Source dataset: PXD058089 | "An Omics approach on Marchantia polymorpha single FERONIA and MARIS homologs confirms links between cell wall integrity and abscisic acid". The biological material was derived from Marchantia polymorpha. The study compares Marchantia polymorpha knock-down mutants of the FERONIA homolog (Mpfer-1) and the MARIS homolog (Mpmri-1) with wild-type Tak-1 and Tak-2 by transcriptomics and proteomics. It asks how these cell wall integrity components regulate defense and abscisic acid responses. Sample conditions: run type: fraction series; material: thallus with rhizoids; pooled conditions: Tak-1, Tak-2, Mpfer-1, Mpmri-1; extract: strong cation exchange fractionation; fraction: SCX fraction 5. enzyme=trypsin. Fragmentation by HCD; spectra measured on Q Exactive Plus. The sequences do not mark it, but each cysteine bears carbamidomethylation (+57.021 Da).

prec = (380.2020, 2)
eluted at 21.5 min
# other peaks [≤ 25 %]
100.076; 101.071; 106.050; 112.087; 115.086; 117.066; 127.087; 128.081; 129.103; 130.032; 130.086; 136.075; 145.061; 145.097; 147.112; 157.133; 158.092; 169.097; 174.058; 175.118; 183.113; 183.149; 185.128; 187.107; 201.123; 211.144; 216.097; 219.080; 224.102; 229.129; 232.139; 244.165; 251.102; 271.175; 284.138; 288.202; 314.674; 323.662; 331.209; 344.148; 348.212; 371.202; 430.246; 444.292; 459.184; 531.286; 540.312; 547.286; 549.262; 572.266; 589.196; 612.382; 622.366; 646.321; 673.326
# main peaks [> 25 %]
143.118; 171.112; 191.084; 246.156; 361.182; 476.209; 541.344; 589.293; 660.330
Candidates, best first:
1. VALDDAR: 99%
Mods: none; Chemical formula: C31H54N10O12; Calculated mass: 758.3923 Da; Mass error: -3.7 ppm; Matched intensity: 56%; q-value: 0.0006; Stretches of unproven order: none
Interpreted peaks: 112.09 = Imm-R-NH3; 143.12 = a2+; 157.13 = int AL-CO; 158.09 = y1-NH3+; 171.11 = b2+; 175.12 = y1+; 185.13 = int AL; 229.13 = y2-NH3+; 246.16 = y2+; 361.18 = y3+; 459.18 = y4-NH3+; 476.21 = y4+; 572.27 = y5-NH3+; 589.29 = y5+; 660.33 = y6+